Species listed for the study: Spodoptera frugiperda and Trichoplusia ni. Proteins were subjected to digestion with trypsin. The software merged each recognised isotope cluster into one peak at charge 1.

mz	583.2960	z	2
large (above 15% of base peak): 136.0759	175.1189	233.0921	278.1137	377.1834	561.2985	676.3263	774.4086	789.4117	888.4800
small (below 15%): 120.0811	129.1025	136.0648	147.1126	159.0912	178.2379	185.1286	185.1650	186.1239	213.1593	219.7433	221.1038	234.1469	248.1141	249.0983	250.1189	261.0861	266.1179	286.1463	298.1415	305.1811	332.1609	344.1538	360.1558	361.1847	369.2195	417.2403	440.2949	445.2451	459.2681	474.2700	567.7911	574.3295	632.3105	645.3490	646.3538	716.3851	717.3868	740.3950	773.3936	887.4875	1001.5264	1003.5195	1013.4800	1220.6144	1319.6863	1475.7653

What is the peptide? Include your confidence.
YNVIDSLADR - very high

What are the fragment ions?
b2 278.1137; y7 789.4117; y6 676.3263; y8 888.4800; imm(Y) 136.0759; y5 561.2985; b3 377.1834; y1 175.1189; b2-NH3 261.0861; a2 250.1189; y3 361.1847; internal VI-CO 185.1650; y4 474.2700; b3-NH3 360.1558; internal VI 213.1593; y3-NH3 344.1538; internal LA 185.1286

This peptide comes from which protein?
Uncharacterized protein LOC113498686 (LOC113498686, A0A7E5W257, Trichoplusia ni), residues 401 to 410.